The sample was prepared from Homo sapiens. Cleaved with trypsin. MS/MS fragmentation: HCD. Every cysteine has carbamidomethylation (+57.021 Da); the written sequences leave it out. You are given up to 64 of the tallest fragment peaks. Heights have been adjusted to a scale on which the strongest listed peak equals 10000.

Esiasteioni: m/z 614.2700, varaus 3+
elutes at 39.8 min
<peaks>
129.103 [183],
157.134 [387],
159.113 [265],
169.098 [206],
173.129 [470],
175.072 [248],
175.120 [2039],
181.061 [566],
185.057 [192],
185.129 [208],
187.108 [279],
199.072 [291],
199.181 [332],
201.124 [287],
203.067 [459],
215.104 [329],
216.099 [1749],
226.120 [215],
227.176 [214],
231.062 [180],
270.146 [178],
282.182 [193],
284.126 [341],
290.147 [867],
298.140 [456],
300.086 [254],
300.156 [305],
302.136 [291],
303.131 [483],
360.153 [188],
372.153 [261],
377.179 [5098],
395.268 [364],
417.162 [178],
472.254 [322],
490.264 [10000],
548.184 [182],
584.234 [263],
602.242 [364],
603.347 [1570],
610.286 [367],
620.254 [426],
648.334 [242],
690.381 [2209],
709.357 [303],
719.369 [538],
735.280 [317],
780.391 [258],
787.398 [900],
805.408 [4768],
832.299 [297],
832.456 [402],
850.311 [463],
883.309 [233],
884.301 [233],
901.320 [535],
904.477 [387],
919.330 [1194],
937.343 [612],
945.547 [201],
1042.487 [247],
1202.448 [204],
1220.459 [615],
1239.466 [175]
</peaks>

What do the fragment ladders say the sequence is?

The precursor has m/z 614.2700 and charge 3+, which gives a neutral mass of 1839.788 Da.

y series, C-terminal end first, starting from the mass of water plus a proton (19.018):
y1 175.120: +156.102 = R
y2 290.147: +115.027 = D
y3 377.179: +87.032 = S
y4 490.264: +113.085 = L/I
y5 603.347: +113.083 = L/I
y6 690.381: +87.034 = S
y7 805.408: +115.027 = D
y8 904.477: +99.069 = V
Whole peptide (MH+) minus the last y ion: 936.32 = a gap, not read here

b-ion ladder, read starting at the N-terminus, from a single proton (1.007):
b2 216.099: +215.092 = possibly N + T, or Q + S (order not shown)
b3 303.131: +87.032 = S
b(n) 620.254: +317.123 = possibly M + W (order not shown)
b(n) 735.280: +115.026 = D
b(n) 850.311: +115.031 = D
b(n) 937.343: +87.032 = S

What the steps support is <215.092>S<317.123>DDSVDSLLSDR; they leave the rest open. Mass does not tell L from I, so L stands for either.

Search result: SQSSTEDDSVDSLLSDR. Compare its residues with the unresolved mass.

215.092 Da is SQ, whose residues add up to 215.091.
317.123 Da is STE, whose residues add up to 317.122.
Calculated mass 1839.797 Da; observed 1839.788 Da.

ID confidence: 0.90
Fragment assignments: 159.113: internal SV-CO, 169.098: internal SV-H2O, 173.129: internal SL-CO, 175.072: internal SS, 175.120: y1, 185.057: internal DS-H2O, 187.108: internal SV, 199.072: b2-NH3, 199.181: internal LL-CO, 201.124: internal SL, 203.067: internal DS, 215.104: internal VD, 216.099: b2, 227.176: internal LL, 231.062: internal DD, 284.126: internal DSV-H2O, 290.147: y2, 302.136: internal DSV, 303.131: b3, 360.153: y3-NH3, 372.153: b4-H2O, 377.179: y3, 417.162: internal DDSV, 472.254: y4-H2O, 490.264: y4, 602.242: b6-H2O, 603.347: y5, 620.254: b6, 690.381: y6, 735.280: b7, 787.398: y7-H2O, 805.408: y7, 832.299: b8-H2O, 850.311: b8, 904.477: y8, 919.330: b9-H2O, 937.343: b9, 1220.459: b12-H2O